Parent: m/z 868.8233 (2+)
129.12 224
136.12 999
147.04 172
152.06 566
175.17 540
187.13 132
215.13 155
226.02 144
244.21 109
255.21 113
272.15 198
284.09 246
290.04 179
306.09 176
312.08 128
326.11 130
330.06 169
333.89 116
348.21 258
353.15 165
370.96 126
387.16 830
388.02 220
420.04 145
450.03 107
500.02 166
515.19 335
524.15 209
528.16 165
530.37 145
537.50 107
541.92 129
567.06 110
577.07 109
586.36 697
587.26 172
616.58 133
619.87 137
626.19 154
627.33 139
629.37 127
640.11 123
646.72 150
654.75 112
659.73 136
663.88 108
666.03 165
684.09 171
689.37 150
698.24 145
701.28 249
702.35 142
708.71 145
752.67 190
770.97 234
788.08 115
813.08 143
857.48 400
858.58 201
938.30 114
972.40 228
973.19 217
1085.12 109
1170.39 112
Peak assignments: y1 (175.17) | a2 (187.13) | b2 (215.13) | y2-H2O (272.15) | b3-H3PO4 (284.09) | y2 (290.04) | b4-H3PO4 (370.96) | y3 (387.16) | y3 iso1 (388.02) | y4 (515.19) | y5 (586.36) | y5 iso1 (587.26) | y6 (701.28) | y6 iso1 (702.35) | y8 (857.48) | y8 iso1 (858.58) | b9-H3PO4 (938.30) | y9 (972.40) | y11-H3PO4 (1170.39)
Top hit: VDS(ph)SS(ph)EDGVDAKPDR (confidence 50%) / VDS(ph)S(ph)SEDGVDAKPDR (confidence 40%) / VDSS(ph)S(ph)EDGVDAKPDR (confidence 5%)
Same sequence; the site is what is uncertain.
From protein: Caspase-7 (Casp7, P97864)
Position in protein: 14-28
Species: Mus musculus

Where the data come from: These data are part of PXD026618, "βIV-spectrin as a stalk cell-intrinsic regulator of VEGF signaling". Origin (species): Mus musculus. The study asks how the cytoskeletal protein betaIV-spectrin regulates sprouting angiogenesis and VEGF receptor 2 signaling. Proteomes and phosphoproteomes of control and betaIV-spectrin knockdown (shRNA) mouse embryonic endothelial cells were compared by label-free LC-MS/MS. Measurements were performed with Orbitrap Fusion Lumos as the instrument. The fragment scans are low resolution (about ±0.5 m/z).